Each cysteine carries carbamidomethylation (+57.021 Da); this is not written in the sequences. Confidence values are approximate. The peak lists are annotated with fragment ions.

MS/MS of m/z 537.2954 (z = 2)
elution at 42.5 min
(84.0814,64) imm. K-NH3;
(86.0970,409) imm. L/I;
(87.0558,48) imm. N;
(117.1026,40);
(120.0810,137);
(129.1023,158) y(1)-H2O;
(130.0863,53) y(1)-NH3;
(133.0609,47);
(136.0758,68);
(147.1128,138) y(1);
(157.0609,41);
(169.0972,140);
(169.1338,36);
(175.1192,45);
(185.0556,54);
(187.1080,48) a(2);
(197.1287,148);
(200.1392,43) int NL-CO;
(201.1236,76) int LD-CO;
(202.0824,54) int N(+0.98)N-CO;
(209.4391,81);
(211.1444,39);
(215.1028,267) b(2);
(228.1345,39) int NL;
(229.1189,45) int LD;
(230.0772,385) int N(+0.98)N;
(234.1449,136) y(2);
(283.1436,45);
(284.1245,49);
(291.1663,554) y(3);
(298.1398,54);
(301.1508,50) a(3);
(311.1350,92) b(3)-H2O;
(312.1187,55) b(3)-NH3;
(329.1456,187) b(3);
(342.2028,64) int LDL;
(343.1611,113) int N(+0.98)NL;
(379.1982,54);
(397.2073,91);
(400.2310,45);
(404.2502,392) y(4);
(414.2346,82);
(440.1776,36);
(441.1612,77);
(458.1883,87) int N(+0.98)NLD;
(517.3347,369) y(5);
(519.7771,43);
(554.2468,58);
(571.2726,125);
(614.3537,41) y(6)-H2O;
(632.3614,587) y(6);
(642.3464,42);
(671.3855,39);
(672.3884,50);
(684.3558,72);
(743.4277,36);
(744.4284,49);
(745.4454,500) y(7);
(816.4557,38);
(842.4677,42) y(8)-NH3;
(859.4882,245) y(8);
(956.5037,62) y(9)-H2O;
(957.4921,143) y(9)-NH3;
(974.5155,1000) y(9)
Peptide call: VN(+0.98)NLDLLGSK
Confidence: confident
Modifications: deamidation on N2 | Formula: C46H80N12O17 | Calculated mass: 1072.5764 Da | Organism: Synechocystis sp. | Measured neutral mass: 1072.576 Da

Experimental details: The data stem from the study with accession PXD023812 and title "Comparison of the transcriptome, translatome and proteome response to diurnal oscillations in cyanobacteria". The analysed material came from Synechocystis sp. PCC 6803 substr. GT-I. Bead-beating lysis in 8 M urea/TEAB, DTT/CAA reduction-alkylation, Lys-C then trypsin digestion, C18 Sep-Pak cleanup; nanoLC on 50 cm C18 column, 90 min gradient, Q Exactive HF data-dependent Top 8 acquisition. The sample: strain: PCC 6803 substrain GT-I; material: cells; medium: BG-11; setting: turbidostat photobioreactor, artificial day-night light regime, 7% CO2. Digestion enzyme: trypsin. Data were collected with HCD fragmentation on Q Exactive HF.